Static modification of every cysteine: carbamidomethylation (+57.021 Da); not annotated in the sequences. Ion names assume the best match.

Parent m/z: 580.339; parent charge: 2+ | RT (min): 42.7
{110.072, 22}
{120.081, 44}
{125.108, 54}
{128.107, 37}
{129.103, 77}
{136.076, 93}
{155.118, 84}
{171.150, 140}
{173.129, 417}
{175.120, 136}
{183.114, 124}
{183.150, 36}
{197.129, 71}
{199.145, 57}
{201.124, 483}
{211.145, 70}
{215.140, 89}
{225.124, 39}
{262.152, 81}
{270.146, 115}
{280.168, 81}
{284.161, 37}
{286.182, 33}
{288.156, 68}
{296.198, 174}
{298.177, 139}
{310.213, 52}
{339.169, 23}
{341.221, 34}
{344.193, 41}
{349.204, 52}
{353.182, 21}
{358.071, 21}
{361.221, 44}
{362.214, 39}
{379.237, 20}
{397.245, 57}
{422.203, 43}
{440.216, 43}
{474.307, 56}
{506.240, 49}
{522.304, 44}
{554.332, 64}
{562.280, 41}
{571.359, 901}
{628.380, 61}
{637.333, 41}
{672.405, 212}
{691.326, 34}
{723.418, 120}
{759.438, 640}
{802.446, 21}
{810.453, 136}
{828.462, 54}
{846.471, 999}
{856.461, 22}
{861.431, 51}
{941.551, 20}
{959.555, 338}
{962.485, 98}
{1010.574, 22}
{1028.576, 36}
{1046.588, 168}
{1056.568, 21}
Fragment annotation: y8+ = 846.471; y5+ = 571.359; y7+ = 759.438; b2+ = 201.124; a2+ = 173.129; y9+ = 959.555; y6+ = 672.405; b3-H2O+ = 296.198; y10+ = 1046.588; y1+ = 175.120; b2-H2O+ = 183.114; int(SLS-H2O) = 270.146; y2+ = 262.152; int(PL) = 211.145; int(SLS) = 288.156; y5-NH3+ = 554.332; int(PLVS) = 397.245; y4+ = 474.307; y8-H2O+ = 828.462; int(PLV) = 310.213; y3+ = 361.221; y3-NH3+ = 344.193; int(PL-CO) = 183.150; y10-H2O+ = 1028.576; y5++ = 286.182; y9-H2O+ = 941.551
Putative IDs:
- LSLSSTPLVSR, 99%
Molecular formula: C50H90N14O17
Theoretical neutral mass: 1158.6608 Da
Backbone bonds with an ion: 10 of 10
Protein: Transmembrane and coiled-coil domain-containing protein 3 (TMCO3, Q6UWJ1)
Location: 387-397

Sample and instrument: Source species: Homo sapiens. Tandem mass spectra were obtained by HCD.